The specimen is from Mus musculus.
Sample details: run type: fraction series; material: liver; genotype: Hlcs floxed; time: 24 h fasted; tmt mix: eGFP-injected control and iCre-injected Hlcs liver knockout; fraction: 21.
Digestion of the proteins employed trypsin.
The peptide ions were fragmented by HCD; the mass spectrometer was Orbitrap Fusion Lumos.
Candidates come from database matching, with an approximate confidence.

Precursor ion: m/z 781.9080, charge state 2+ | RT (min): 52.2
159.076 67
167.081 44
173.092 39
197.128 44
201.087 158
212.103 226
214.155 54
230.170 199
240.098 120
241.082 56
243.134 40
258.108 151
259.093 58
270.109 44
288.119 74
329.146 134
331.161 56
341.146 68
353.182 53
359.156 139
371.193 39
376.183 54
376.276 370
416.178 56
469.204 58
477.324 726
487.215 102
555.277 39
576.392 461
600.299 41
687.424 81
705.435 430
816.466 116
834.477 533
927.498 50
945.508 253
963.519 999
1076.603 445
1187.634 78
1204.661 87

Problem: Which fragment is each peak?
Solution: 376.276: y1, 477.324: y2, 576.392: y3, 705.435: y4, 834.477: y5, 963.519: y6, 1076.603: y7, 1204.661: y8, 159.076: b2, 359.156: b4, 487.215: b5, 600.299: b6, 687.424: y4-H2O, 816.466: y5-H2O, 945.508: y6-H2O, 1187.634: y8-NH3, 212.103: b3-H2O, 341.146: b4-H2O, 469.204: b5-H2O, 331.161: a4, 173.092: int AE-CO, 201.087: int AE, 240.098: int EQ-H2O, 241.082: int EE-H2O, 243.134: int IE, 258.108: int EQ, 259.093: int EE, 270.109: int SAE-H2O, 288.119: int SAE, 329.146: int AEQ, 353.182: int EQI-H2O, 371.193: int EQI, 416.178: int SAEQ, 230.170: intact tag

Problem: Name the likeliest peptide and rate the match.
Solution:
#1 ASAEQIEEEVTK(+229.16), probability 99%